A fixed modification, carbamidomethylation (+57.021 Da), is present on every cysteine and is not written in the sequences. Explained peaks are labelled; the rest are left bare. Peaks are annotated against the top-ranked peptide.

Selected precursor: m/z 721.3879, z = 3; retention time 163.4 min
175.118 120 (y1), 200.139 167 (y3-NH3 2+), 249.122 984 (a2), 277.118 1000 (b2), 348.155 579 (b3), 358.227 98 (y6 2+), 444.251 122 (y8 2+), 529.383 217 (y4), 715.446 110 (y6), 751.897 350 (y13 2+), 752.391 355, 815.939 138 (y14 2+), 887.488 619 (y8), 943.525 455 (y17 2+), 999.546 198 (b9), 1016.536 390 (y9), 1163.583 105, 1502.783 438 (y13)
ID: FEALAKPELFEGDADLKIR (99%)
Monoisotopic mass: 2161.1419 Da
Precursor error: -0.0 ppm
Protein match: Chaperone protein HtpG (htpG, Q88FB9)
Position in protein: 51-69
Organism: Pseudomonas putida
Measured neutral mass: 2161.142 Da
Residues whose order the peaks leave open: F1-E2, L4-A5, P7-L9, G12-D13, A14-D15, L16-I18

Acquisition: The sample originates from Pseudomonas putida KT2440. The sample: strain: PaW85 (KT2440 isogenic); material: whole cells; genotype: truA deletion; medium: M9 glucose + casamino acids; time: mid-log phase. The digest was prepared with trypsin. Measured on LTQ Orbitrap XL.